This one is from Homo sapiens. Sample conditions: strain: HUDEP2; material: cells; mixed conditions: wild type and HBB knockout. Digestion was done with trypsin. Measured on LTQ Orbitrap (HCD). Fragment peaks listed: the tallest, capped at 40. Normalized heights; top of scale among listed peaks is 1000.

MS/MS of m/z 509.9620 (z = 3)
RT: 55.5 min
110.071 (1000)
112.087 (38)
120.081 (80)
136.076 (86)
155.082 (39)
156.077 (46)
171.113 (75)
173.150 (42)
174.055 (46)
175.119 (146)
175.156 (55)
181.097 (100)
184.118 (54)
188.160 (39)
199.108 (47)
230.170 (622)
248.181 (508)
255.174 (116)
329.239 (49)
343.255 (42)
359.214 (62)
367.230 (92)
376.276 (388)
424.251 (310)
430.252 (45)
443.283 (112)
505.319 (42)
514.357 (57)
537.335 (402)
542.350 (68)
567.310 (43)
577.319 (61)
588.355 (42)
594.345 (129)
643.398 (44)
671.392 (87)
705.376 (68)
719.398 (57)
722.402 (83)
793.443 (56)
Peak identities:
  110.071 imm. H
  171.113 internal-GI
  181.097 internal-PT-H2O
  184.118 b1++
  199.108 internal-PT
  230.170 intact tag
  359.214 b5-H2O++
  367.230 b1
  376.276 y1
  424.251 b2
  537.335 b3
  577.319 y2-NH3
  594.345 y2
  705.376 y3-NH3
  722.402 y3
  793.443 y4
Peptide call: (+229.16)-HGIPTAQW(+31.99)K(+229.16), probable, 90%
Bonds covered: 7 of 8; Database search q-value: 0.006; From protein: Trifunctional purine biosynthetic protein adenosine-3 (GART, P22102); Protein positions: 117-125; Taxon: Homo sapiens; Stretches of unproven order: P4-T5